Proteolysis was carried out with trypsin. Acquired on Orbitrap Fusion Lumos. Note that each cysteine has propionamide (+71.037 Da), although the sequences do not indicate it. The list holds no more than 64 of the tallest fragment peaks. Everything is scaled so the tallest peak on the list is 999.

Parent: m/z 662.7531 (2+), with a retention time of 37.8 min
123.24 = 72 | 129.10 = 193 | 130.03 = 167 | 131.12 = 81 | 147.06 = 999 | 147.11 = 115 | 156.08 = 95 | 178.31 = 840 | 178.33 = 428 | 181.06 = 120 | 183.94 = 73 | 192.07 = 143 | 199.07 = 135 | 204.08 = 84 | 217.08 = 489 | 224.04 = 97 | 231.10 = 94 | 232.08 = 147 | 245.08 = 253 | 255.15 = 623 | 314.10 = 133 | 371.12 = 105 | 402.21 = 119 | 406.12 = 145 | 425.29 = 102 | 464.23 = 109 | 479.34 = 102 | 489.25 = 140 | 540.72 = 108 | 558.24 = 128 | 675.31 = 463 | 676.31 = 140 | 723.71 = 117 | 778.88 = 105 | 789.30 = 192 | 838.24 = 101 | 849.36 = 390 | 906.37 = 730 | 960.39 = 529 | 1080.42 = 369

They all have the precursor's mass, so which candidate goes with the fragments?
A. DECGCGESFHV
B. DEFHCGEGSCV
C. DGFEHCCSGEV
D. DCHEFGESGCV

Which one? A, DECGCGESFHV. Series b and y, matched ions: 9 for A, 3 for B, 0 for C and 0 for D.

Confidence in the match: secure, 99%
Annotation: a2+ at 217.08 | b2+ at 245.08 | y2+ at 255.15 | y3+ at 402.21 | CGC internal at 406.12 | y4+ at 489.25 | y9++ at 540.72 | y6+ at 675.31 | y7+ at 849.36 | y8+ at 906.37 | y9+ at 1080.42